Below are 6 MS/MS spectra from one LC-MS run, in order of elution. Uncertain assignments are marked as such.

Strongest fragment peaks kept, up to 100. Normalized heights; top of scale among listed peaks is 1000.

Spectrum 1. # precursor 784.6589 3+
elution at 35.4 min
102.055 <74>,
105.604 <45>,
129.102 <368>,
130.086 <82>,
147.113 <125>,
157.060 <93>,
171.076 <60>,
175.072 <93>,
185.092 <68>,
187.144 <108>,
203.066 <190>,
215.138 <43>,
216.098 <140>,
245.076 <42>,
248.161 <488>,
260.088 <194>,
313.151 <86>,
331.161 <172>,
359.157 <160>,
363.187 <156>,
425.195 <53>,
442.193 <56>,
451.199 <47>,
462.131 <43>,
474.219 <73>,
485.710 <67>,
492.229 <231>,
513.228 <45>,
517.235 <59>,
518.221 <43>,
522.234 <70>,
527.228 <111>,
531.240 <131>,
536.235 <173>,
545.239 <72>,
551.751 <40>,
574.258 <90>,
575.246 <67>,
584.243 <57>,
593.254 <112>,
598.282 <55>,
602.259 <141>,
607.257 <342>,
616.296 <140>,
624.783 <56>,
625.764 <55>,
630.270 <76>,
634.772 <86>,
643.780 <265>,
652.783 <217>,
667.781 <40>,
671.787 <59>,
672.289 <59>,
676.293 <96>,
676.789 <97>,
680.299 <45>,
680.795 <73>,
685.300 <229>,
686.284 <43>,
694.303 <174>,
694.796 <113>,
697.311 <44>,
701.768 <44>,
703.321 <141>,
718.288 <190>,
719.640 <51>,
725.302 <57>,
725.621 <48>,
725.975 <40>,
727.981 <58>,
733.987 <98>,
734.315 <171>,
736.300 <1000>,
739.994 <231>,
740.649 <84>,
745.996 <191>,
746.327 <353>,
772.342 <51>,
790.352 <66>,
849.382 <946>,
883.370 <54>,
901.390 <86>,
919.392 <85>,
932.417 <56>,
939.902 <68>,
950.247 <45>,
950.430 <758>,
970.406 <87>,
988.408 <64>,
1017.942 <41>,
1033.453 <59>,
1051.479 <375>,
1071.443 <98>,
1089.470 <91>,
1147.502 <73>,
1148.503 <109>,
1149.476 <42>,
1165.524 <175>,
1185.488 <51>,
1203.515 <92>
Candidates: {"SDGVKESSES[+79.9663]TNTTIEDEDTK": "low", "SDGVKESS[+79.9663]ESTNTTIEDEDTK": "very low"}
These differ only in where the modification sits.
Taxon: Homo sapiens
Measured neutral mass: 2350.955 Da
Labelled peaks for the first candidate: immonium E (102.055), y1-H2O (129.102), y1-NH3 (130.086), y1 (147.113), a2 (175.072), internal TI-CO (187.144), b2 (203.066), internal TI (215.138), internal TN (216.098), internal ED (245.076), y2 (248.161), b3 (260.088), a4 (331.161), b4 (359.157), y3 (363.187), y7++ (425.195), b9-H2O++ (451.199), y4-H2O (474.219), y4 (492.229), y9-H2O++ (517.235), b11-H3PO4++ (545.239), y10-H2O++ (574.258), b6-H2O (598.282), b12-H3PO4++ (602.259), y5 (607.257), b6 (616.296), y11-H2O++ (624.783), b13-H3PO4++ (652.783), b13++ (701.768), b7 (703.321), y6-H2O (718.288), y6 (736.300), b8-H2O (772.342), b8 (790.352), y7 (849.382), b9-H2O (901.390), b9 (919.392), y8-H2O (932.417), y8 (950.430), y9 (1051.479), b11-H3PO4 (1089.470), y10-H2O (1147.502), y10-NH3 (1148.503), y10 (1165.524), b12-H3PO4 (1203.515)

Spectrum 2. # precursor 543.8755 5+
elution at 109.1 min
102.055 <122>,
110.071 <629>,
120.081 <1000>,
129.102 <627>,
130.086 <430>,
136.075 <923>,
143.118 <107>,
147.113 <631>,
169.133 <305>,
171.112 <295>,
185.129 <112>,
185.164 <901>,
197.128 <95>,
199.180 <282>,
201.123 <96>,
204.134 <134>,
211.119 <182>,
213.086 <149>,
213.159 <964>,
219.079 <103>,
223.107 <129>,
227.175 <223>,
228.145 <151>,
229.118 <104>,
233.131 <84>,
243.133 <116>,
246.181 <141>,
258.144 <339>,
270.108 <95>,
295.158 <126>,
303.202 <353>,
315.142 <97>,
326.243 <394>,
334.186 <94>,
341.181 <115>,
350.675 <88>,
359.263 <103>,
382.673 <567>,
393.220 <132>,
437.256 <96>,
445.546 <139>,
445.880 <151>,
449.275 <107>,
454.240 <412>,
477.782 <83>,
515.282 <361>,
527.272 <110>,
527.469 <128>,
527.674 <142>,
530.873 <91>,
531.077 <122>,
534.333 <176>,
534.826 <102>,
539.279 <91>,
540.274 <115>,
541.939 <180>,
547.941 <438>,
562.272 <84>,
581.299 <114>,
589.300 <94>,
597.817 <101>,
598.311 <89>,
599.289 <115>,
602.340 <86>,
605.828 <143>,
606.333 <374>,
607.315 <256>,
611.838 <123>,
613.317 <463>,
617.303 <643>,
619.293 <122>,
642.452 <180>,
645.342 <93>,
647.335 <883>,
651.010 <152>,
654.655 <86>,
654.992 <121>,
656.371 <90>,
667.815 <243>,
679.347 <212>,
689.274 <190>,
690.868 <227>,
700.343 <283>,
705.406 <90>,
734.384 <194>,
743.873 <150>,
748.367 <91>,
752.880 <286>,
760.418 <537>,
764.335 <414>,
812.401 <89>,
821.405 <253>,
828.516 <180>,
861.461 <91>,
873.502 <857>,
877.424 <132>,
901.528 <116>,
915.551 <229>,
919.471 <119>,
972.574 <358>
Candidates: {"ARPEYM[+15.9949]LPVHFYGRVEHTPDGVK with an M+1 precursor": "high"}
Cleavages seen: 14 of 22
Taxon: Homo sapiens
Measured neutral mass: 2714.341 Da (M+1 peak)
Labelled peaks: immonium E (102.055), immonium H (110.071), immonium F (120.081), y1-H2O (129.102), y1-NH3 (130.086), immonium Y (136.075), y1 (147.113), internal PV-CO (169.133), internal PV (197.128), internal VE-CO (201.123), b2-NH3 (211.119), internal PD (213.086), b2 (228.145), internal VE (229.118), y2 (246.181), y5++ (258.144), internal PDG (270.108), y3 (303.202), internal PVH (334.186), b6++ (382.673), b4 (454.240), y5 (515.282), prec-CH4SO^5 (530.873), prec-CH4SO^5 13C (531.077), prec-NH3^5 (540.274), y14+++ (547.941), y11-NH3++ (589.300), y11++ (597.817), b5-H2O (599.289), y16+++ (613.317), b5 (617.303), y17+++ (651.010), b16+++ (654.655), b16+++ 13C (654.992), prec++++ (679.347), b17+++ (700.343), y13-H2O++ (743.873), y13++ (752.880), b6 (764.335), y14-H2O++ (812.401), y14++ (821.405), b7 (877.424), y16++ (919.471)

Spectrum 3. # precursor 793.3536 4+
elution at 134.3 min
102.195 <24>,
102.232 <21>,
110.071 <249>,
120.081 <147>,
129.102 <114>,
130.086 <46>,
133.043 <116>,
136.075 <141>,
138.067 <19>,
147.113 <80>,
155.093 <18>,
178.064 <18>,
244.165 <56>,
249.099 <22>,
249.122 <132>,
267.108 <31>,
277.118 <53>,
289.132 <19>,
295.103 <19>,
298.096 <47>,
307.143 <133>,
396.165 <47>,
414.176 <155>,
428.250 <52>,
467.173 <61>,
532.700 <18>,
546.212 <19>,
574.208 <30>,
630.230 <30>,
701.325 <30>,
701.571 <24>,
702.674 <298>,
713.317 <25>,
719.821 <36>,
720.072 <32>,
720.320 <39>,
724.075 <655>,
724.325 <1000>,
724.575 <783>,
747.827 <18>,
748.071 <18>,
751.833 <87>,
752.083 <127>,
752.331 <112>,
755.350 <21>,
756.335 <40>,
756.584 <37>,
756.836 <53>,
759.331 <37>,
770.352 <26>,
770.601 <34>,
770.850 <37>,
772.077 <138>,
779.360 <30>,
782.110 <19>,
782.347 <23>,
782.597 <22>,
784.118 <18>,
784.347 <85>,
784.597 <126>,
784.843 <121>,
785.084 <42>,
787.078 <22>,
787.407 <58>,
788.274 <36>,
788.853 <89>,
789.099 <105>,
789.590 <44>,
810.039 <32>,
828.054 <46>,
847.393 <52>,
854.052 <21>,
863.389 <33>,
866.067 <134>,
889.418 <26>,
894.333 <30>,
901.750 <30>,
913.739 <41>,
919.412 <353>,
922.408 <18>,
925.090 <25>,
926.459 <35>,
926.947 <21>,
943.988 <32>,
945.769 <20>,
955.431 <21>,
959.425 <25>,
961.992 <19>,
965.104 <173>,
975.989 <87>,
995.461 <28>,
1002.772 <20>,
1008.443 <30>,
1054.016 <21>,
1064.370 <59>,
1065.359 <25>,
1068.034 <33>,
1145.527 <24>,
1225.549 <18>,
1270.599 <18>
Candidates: {"FEHC[+57.0215]NFNDVTTRLRENELTYYC[+57.0215]C[+57.0215]K with an M+1 precursor": "fairly high"}
Cleavages seen: 10 of 23
Taxon: Homo sapiens
Measured neutral mass: 3169.385 Da (M+1 peak)
Labelled peaks: immonium H (110.071), immonium F (120.081), y1-H2O (129.102), y1-NH3 (130.086), immonium C(cam) (133.043), immonium Y (136.075), y1 (147.113), a2 (249.122), b2 (277.118), y2-H2O (289.132), y2 (307.143), b3-H2O (396.165), b3 (414.176), y3 (467.173), b8++ (532.700), a4 (546.212), b4 (574.208), y4 (630.230), y16+++ (702.674), y22++++ (724.075), y22++++ 13C (724.325), y22++++ 13C2 (724.575), b12-H2O++ (752.331), y23++++ (756.335), y23++++ 13C (756.584), y23++++ 13C2 (756.836), y11-H2O++ (759.331), prec-NH3++++ (788.853), prec-NH3++++ 13C (789.099), y19+++ (828.054), b20+++ (847.393), y20+++ (866.067), b21+++ (901.750), y21+++ (919.412), y22+++ (965.104), y15-NH3++ (995.461), b23+++ (1008.443)

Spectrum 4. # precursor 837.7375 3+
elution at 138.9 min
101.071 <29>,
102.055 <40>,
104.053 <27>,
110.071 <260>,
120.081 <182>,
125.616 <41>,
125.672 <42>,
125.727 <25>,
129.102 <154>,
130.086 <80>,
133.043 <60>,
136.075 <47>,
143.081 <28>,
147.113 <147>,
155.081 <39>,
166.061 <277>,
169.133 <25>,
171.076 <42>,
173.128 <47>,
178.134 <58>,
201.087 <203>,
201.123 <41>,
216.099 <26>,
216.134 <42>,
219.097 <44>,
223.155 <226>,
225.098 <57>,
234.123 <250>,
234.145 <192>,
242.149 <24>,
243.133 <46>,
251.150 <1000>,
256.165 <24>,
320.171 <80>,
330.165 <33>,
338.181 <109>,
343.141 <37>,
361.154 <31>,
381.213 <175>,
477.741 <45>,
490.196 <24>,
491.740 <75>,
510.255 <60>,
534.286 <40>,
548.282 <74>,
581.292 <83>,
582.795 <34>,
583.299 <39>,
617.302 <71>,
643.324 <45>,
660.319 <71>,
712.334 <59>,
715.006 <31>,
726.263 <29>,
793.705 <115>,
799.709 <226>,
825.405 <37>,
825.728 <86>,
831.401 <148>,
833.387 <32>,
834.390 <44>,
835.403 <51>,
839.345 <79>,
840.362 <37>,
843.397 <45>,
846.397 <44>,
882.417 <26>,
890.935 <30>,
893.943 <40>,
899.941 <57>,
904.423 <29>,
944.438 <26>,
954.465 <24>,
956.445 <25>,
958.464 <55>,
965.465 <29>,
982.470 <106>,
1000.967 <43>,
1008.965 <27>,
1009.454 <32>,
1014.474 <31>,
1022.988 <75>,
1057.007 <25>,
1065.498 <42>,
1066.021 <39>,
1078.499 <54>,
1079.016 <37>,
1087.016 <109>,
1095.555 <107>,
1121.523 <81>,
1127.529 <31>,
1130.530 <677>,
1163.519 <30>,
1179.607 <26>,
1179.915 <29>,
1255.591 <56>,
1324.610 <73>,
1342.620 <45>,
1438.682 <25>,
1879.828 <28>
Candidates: {"LHSQEEDFRLQNSTLMAEFSK with an M+1 precursor": "high"}
Cleavages seen: 15 of 20
Taxon: Homo sapiens
Measured neutral mass: 2510.191 Da (M+1 peak)
Labelled peaks: immonium Q (101.071), immonium E (102.055), immonium M (104.053), immonium H (110.071), immonium F (120.081), y1-H2O (129.102), y1-NH3 (130.086), y1 (147.113), internal AE (201.087), internal SQ (216.099), y2-H2O (216.134), a2 (223.155), internal HS (225.098), y2 (234.145), internal LQ (242.149), b2 (251.150), b3-H2O (320.171), b3 (338.181), y3 (381.213), y4 (510.255), y5 (581.292), y6 (712.334), y20+++ (799.709), prec-H2O+++ (831.401), b14-H2O++ (834.390), b7 (839.345), b14++ (843.397), b15-H2O++ (890.935), y15++ (893.943), b15++ (899.941), b16-H2O++ (956.445), y16++ (958.464), b16++ (965.465), y17-NH3++ (1014.474), y17++ (1022.988), b18++ (1065.498), y18-NH3++ (1078.499), y18++ (1087.016), y19-H2O++ (1121.523), y10 (1127.529), y19++ (1130.530)

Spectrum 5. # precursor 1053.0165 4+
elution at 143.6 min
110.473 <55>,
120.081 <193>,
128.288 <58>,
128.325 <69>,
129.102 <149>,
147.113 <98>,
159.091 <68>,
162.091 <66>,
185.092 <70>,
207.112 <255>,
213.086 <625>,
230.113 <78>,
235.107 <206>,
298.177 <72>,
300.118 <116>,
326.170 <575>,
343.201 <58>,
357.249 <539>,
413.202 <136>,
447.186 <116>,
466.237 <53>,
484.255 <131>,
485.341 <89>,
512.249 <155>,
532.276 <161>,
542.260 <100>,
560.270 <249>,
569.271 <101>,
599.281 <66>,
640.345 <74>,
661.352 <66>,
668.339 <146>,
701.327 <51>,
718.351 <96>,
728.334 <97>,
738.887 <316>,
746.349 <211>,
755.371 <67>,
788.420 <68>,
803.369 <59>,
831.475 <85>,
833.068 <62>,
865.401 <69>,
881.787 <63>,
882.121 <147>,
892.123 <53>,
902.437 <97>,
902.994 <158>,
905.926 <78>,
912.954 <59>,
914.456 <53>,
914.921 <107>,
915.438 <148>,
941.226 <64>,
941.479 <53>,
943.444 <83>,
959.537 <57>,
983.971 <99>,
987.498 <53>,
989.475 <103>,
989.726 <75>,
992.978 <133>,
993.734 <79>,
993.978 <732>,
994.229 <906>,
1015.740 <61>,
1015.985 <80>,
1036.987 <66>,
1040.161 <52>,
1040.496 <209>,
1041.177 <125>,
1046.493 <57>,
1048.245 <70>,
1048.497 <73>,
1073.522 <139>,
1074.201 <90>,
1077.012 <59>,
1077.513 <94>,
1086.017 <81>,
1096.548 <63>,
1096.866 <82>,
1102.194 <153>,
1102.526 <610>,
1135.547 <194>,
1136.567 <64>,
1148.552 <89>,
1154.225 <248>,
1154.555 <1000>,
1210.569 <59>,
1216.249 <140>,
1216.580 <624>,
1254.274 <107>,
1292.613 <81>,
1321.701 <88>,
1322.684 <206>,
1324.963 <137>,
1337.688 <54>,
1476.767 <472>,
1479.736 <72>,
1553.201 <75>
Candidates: {"FSPDLWGVSVC[+57.0215]TVDGQRHSTGDTKVPFC[+57.0215]LQSC[+57.0215]VKPLK with an M+3 precursor": "low", "FSPDLWGVSVC[+57.0215]TVDGQ[+0.9840]RHSTGDTKVPFC[+57.0215]LQSC[+57.0215]VKPLK with an M+2 precursor": "low"}
A deamidated peptide is hard to tell from a heavier isotope of the unmodified one.
Taxon: Homo sapiens
Measured neutral mass: 4208.037 Da (M+3 peak)
Labelled peaks for the first candidate: immonium F (120.081), y1-H2O (129.102), y1 (147.113), immonium W (159.091), a2 (207.112), b2 (235.107), internal SPD (300.118), internal PDL (326.170), y3 (357.249), internal SPDL (413.202), b4 (447.186), y4 (485.341), internal PDLW (512.249), a5 (532.276), b5-H2O (542.260), b5 (560.270), internal PDLWG (569.271), internal PDLWGV (668.339), a6 (718.351), b6-H2O (728.334), y12++ (738.887), b6 (746.349), y13++ (788.420), b7 (803.369), y7 (831.475), y23+++ (881.787), y23+++ 13C (882.121), b8 (902.437), y15++ (902.994), y8 (959.537), b9 (989.475), y12 (1476.767), y26++ (1479.736)

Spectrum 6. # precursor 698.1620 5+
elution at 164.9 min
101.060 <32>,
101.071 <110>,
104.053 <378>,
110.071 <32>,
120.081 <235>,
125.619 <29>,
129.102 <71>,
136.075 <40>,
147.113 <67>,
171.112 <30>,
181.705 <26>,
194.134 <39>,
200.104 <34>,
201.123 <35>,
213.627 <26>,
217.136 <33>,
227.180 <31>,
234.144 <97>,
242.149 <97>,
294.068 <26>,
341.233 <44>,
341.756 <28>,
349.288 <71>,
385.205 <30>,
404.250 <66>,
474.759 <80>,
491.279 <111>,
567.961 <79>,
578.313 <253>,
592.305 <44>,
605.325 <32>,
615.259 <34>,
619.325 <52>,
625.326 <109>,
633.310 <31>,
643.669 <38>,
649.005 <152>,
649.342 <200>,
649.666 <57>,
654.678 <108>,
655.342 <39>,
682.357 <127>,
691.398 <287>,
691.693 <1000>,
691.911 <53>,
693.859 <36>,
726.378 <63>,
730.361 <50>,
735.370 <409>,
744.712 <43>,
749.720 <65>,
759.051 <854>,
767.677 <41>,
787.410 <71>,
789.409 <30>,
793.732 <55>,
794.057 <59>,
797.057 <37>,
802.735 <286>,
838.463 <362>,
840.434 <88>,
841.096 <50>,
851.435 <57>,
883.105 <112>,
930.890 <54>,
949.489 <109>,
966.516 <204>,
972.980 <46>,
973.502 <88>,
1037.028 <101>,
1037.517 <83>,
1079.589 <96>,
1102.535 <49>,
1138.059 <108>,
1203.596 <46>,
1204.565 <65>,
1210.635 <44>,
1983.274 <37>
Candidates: {"SYLRLRPDRVAMQDATAQMAMLQFISSGLSK with an M+2 precursor": "high"}
Cleavages seen: 15 of 30
Taxon: Homo sapiens
Measured neutral mass: 3485.774 Da (M+2 peak)
Labelled peaks: immonium Q (101.071), immonium M (104.053), immonium F (120.081), y1-H2O (129.102), immonium Y (136.075), y1 (147.113), internal VA (171.112), internal AQ (200.104), internal IS (201.123), y2 (234.144), internal LQ (242.149), y4 (404.250), y9-H2O++ (474.759), y5 (491.279), b14+++ (567.961), y6 (578.313), b16+++ (625.326), b17+++ (649.005), b17+++ 13C (649.342), y7 (691.398), b18+++ (691.693), b19+++ (735.370), b20+++ (759.051), b21+++ (802.735), y8 (838.463), b22+++ (840.434), b14++ (851.435), b23+++ (883.105), y9-NH3 (949.489), y9 (966.516), b18++ (1037.028), y10 (1079.589), b19++ (1102.535), b20++ (1138.059), b21++ (1203.596), y11 (1210.635)

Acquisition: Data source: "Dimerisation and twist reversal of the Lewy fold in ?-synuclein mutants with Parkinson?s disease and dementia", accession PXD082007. The specimen is from Homo sapiens. Sarkosyl-insoluble pellets dissolved in hexafluoroisopropanol, dried, reduced/alkylated in urea, digested with Lys-C then trypsin, desalted on C18/Poros R3 stage tips; label-free LC-MS/MS on Q Exactive Plus Orbitrap. Conditions of this sample: material: brain; extract: sarkosyl-insoluble fraction; method: label-free LC-MS/MS, Q Exactive Plus. Digest: trypsin. Which fragmentation method? HCD.